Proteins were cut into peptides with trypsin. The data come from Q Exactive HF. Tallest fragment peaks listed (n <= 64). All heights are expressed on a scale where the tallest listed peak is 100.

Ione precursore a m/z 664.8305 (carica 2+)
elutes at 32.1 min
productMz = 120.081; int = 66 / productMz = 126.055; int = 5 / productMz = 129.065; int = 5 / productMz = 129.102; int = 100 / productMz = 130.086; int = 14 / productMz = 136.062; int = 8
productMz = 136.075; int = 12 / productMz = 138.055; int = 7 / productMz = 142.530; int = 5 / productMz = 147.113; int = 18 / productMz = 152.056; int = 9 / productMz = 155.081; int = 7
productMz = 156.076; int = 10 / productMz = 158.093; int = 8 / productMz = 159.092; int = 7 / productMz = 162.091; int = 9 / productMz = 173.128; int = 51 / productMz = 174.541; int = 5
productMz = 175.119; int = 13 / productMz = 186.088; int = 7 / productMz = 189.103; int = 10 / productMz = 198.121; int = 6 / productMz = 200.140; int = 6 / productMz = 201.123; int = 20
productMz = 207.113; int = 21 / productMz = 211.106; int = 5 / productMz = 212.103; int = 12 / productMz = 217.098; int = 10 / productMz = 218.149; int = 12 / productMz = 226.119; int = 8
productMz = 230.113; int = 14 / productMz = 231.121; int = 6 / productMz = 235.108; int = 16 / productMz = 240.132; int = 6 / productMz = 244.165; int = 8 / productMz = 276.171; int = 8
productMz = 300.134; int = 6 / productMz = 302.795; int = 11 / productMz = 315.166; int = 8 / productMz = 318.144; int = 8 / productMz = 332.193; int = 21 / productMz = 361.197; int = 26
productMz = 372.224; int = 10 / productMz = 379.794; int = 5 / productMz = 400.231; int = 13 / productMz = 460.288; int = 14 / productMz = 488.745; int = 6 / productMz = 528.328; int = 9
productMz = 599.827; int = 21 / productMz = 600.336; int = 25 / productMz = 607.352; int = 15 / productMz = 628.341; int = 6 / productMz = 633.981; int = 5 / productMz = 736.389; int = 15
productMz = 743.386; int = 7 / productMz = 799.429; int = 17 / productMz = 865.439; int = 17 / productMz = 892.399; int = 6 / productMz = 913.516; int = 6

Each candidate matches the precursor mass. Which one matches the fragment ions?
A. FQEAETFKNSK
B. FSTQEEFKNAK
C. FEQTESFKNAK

Answer: B
Matching the b and y ions to the spectrum gives 1 for A, 8 for B and 5 for C.

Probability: 0.99
Marked peaks: 120.08 imm(F), 129.10 y1-H2O, 130.09 y1-NH3, 147.11 y1, 200.14 y2-H2O, 201.12 y2-NH3, 207.11 a2, 217.10 b2-H2O, 218.15 y2, 235.11 b2, 315.17 y3-NH3, 318.14 b3-H2O, 332.19 y3, 460.29 y4, 488.75 y8-NH3++, 607.35 y5, 736.39 y6, 865.44 y7